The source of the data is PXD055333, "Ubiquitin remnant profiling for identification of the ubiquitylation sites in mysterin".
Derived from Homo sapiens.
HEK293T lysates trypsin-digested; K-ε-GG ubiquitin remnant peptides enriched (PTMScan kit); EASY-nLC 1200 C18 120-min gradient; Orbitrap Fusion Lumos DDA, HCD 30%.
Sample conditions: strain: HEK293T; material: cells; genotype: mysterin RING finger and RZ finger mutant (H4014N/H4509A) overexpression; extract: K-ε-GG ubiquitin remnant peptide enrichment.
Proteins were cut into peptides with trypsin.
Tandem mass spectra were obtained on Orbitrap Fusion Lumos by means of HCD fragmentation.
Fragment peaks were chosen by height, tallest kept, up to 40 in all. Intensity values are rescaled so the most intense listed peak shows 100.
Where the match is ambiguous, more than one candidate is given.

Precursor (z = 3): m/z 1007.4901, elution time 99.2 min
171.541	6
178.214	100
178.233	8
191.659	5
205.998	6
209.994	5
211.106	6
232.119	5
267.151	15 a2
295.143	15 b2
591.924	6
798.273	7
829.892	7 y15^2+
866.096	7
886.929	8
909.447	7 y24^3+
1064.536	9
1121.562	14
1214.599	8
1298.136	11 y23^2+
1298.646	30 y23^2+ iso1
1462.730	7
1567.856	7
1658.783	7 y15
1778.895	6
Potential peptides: {"FFMPAWNLEIIGTYAQTEMGHGTHLR": 0.60}